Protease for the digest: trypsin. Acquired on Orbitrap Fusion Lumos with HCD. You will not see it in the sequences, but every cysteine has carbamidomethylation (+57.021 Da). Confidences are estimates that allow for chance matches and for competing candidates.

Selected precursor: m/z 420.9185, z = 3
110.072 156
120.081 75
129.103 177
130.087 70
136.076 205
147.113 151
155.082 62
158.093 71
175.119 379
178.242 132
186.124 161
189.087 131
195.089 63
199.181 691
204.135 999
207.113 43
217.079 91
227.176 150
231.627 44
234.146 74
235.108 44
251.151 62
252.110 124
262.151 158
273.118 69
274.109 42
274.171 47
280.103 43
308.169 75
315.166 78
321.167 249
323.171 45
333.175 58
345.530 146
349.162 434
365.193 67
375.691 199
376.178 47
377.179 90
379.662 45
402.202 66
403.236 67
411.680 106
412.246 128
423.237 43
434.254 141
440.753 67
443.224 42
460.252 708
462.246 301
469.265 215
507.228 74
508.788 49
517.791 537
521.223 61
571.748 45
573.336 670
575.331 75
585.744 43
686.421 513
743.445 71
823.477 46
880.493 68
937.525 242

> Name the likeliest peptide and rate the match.
LLPGGHLLGLDR
Confidence in the match: near certain
Competing matches: none found

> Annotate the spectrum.
110.07 is Imm-H; 155.08 is internal PG; 158.09 is y1-17; 175.12 is y1; 195.09 is internal GH; 199.18 is a2; 227.18 is b2; 251.15 is internal HL; 252.11 is internal GGH; 273.12 is y2-17; 345.53 is y10(3+); 349.16 is internal PGGH; 365.19 is internal GGHL; 412.25 is y7(2+); 440.75 is y8(2+); 443.22 is y4-17; 460.25 is y4; 462.25 is internal PGGHL; 469.27 is y9(2+); 508.79 is y10-18(2+); 517.79 is y10(2+); 573.34 is y5; 575.33 is b6; 686.42 is y6; 823.48 is y7; 937.53 is y9